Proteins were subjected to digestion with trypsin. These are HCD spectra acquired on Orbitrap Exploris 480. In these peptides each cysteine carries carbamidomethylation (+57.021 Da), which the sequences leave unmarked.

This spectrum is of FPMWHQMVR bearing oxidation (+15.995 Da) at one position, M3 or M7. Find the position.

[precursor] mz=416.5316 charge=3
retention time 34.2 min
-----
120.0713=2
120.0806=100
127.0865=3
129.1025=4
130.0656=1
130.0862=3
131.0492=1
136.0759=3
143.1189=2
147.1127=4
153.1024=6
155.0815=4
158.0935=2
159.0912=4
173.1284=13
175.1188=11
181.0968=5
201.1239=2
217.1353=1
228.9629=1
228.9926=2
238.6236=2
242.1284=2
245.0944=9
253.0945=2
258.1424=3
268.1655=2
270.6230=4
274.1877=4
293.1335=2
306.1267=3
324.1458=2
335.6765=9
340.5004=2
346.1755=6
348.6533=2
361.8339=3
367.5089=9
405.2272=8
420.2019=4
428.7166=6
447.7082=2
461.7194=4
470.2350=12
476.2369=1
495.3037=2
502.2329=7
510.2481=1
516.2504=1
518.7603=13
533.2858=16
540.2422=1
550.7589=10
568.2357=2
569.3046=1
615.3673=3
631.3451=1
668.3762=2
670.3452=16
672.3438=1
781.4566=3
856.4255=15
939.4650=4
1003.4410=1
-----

A modification at M3 accounts for y_4 at 533.2858, y_5 at 670.3452 and y_6 at 856.4255, whereas one at M7 does not. The site turns out to be M3: FPM[Oxidation]WHQMVR.

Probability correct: 99%
Annotation: 175.1188 -> y_1 +R, 274.1877 -> y_2 +V, 405.2272 -> y_3 +M, 533.2858 -> y_4 +Q, 670.3452 -> y_5 +H, 335.6765 -> y_5^2+, 856.4255 -> y_6 +W, 428.7166 -> y_6^2+, 502.2329 -> y_7^2+ +M[Oxidation], 550.7589 -> y_8^2+ +P, 367.5089 -> y_8^3+, 158.0935 -> y_1-NH3, 420.2019 -> y_6-NH3^2+, 939.4650 -> y_7-CH4SO, 470.2350 -> y_7-CH4SO^2+, 518.7603 -> y_8-CH4SO^2+, 217.1353 -> a_2, 245.0944 -> int. PM[Oxidation], 324.1458 -> int. WH, 568.2357 -> int. PM[Oxidation]WH, 120.0806 -> imm F, 159.0912 -> imm W